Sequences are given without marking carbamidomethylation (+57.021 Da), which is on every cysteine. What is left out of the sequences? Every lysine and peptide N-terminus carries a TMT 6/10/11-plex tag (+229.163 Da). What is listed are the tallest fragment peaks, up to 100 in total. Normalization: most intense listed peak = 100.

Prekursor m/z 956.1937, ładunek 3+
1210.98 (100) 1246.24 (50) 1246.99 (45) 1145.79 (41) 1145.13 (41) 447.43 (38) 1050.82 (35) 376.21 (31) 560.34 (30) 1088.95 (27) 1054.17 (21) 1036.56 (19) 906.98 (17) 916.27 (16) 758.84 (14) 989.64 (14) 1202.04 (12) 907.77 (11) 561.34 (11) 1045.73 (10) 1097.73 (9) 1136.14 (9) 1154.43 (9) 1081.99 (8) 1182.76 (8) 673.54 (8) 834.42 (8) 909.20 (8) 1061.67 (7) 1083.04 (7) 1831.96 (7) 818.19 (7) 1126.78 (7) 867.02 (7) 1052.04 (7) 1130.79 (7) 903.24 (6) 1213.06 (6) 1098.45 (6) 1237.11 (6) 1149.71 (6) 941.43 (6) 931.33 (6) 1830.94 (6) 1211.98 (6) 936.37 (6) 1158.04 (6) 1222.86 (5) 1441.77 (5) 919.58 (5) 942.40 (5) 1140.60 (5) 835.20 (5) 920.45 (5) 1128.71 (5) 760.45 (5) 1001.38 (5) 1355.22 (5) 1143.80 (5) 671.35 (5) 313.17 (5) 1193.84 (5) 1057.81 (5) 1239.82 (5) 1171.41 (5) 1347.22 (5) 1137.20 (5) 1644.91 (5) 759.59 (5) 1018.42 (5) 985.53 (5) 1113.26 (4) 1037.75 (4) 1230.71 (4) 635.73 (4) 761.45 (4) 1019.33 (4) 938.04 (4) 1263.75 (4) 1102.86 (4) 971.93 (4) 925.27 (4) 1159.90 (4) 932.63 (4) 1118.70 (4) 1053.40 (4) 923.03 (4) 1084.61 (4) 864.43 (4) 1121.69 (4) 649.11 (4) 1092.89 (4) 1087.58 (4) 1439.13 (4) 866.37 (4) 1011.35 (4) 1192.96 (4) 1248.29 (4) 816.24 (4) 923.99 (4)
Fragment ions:
ion	m/z
y1+	376.21
y2+	447.43
y3+	560.34
y4+	673.54
y5+	760.45
y7+	1036.56
y9+	1222.86
y14++	909.20
b6+	834.42
b8+	1050.82
b12++	758.84
b13+	1644.91
b15+	1830.94
b15++	916.27
b16++	989.64
b17++	1054.17
b18++	1097.73
b19++	1154.43
b20++	1210.98
b21++	1246.24
y8-NH3+	1118.70
b15-H2O++	906.98
b18-H2O++ or b18-NH3++	1088.95
b20-H2O++ or b20-NH3++	1202.04
y7+ M+1	1037.75
b15+ M+1	1831.96
Top hit: LMSSSVDTPQQLQSVFESLIAK (very high, 99%)
Modifications: only the fixed ones; Elemental formula: C121[13C]8H214N28[15N]2O40S; Theoretical neutral mass: 2865.5563 Da; Precursor mass error: +1.0 ppm; Intensity explained: 50%; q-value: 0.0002; Source protein: 1-phosphatidylinositol 3-phosphate 5-kinase (PIKFYVE, Q9Y2I7); Protein's organism: Homo sapiens; Order taken from the database: L1-V6, D7-T8, P9-L12, S14-V15

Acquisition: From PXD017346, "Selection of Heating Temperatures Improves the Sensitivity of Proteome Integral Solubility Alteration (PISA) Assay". organism=Homo sapiens. Conditions of this sample: material: cell line lysate. Enzyme: trypsin. Peptides were fragmented with CID and the spectra were recorded on Orbitrap Fusion. Low-resolution MS/MS; allow 0.5 m/z on fragment masses.